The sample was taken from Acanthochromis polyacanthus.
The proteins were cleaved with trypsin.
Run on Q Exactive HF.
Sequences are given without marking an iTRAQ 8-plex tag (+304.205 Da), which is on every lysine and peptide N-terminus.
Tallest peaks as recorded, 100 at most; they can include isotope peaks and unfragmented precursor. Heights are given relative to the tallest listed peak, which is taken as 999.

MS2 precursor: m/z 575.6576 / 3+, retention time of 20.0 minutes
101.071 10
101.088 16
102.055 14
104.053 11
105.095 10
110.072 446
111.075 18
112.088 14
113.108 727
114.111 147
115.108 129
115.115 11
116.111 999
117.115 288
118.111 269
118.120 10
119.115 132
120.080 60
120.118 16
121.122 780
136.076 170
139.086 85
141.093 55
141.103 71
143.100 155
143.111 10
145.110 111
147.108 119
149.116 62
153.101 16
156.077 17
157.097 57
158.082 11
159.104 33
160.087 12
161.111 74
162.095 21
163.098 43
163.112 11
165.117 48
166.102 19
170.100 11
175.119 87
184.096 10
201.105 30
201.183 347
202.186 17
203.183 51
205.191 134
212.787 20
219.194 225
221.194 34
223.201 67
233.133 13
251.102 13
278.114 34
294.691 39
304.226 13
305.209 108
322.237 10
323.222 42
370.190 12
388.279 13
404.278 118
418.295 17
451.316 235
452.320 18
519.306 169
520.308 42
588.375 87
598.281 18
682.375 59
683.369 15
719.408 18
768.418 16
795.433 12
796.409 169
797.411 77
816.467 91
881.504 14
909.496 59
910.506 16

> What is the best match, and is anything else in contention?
{"VDYNLPMHK": 0.99}

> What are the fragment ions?
116.111 is reporter, 121.122 is reporter, 113.108 is reporter, 110.072 is immonium H, 117.115 is reporter, 118.111 is reporter, 451.316 is y1, 136.076 is immonium Y, 519.306 is b2, 796.409 is b4, 114.111 is reporter, 119.115 is reporter, 115.108 is reporter, 404.278 is b1, 305.209 is tag ion, 816.467 is y4, 588.375 is y2, 797.411 is b4 13C, 682.375 is b3, 909.496 is b5, 520.308 is b2 13C, 294.691 is y2++, 278.114 is int(YN), 719.408 is y3, 111.075 is immonium H 13C, 452.320 is y1 13C, 910.506 is b5 13C, 120.118 is reporter, 768.418 is a4, 881.504 is a5, 104.053 is immonium M, 115.115 is reporter, 118.120 is reporter

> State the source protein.
Ribosomal protein L4 (A0A3Q1FI72), residues 275 to 283.